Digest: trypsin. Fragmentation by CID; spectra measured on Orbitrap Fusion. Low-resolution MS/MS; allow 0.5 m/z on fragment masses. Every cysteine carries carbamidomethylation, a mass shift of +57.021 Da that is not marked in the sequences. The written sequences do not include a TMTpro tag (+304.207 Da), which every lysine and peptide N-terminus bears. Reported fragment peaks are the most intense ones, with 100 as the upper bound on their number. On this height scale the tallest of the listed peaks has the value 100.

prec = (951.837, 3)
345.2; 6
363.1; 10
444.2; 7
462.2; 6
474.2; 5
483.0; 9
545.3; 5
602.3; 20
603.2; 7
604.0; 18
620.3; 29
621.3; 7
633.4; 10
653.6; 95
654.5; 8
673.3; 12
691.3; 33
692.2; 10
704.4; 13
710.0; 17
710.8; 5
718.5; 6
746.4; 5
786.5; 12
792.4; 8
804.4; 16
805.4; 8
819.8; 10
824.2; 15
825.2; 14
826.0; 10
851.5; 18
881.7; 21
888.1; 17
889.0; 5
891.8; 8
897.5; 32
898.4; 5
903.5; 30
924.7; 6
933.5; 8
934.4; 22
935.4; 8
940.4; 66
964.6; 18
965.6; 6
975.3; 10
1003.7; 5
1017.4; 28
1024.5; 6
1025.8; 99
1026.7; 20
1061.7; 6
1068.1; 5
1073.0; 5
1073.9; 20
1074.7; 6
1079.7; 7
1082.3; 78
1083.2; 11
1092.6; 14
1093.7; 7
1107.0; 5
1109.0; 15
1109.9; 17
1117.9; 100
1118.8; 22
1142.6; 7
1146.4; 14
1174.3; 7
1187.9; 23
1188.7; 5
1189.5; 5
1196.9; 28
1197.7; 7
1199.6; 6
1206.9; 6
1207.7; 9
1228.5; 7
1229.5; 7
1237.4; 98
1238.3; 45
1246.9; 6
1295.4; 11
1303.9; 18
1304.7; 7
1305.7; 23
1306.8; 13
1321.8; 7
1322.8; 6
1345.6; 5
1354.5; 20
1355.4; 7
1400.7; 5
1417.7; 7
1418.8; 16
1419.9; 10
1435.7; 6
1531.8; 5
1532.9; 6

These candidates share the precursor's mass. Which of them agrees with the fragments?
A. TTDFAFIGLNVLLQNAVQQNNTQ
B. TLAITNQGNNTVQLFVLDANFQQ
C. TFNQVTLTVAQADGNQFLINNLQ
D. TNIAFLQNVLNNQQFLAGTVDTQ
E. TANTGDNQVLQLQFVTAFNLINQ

TNIAFLQNVLNNQQFLAGTVDTQ, labeled D. Matched fragment ions of the b and y series: 1 for A, 4 for B, 1 for C, 18 for D and 3 for E.

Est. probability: 99%
Fragment matches:
345.2,y(3)-H2O
363.1,y(3)
444.2,y(4)-H2O
462.2,y(4)
545.3,y(5)-H2O
602.3,y(6)-H2O
620.3,y(6)
621.3,y(6) iso1
633.4,b(3)
653.6,b(9)++
673.3,y(7)-H2O
691.3,y(7)
692.2,y(7) iso1
704.4,b(4)
786.5,y(8)-H2O
804.4,y(8)
805.4,y(8) iso1
824.2,b(12)++
851.5,b(5)
888.1,b(13)++
933.5,y(9)-H2O
934.4,y(9)-NH3
935.4,y(9)-NH3 iso1
964.6,b(6)
965.6,b(6) iso1
1025.8,b(15)++
1079.7,y(10)
1082.3,b(16)++
1092.6,b(7)
1093.7,b(7) iso1
1117.9,b(17)++
1146.4,b(18)++
1187.9,b(19)-H2O++
1188.7,b(8)-H2O
1189.5,b(8)-H2O iso1
1196.9,b(19)++
1206.9,b(8)
1207.7,y(11)
1237.4,b(20)-H2O++
1303.9,b(21)++
1304.7,y(12)-NH3
1305.7,b(9)
1306.8,b(9) iso1
1321.8,y(12)
1322.8,y(12) iso1
1354.5,b(22)++
1418.8,b(10)
1419.9,b(10) iso1
1435.7,y(13)
1532.9,b(11)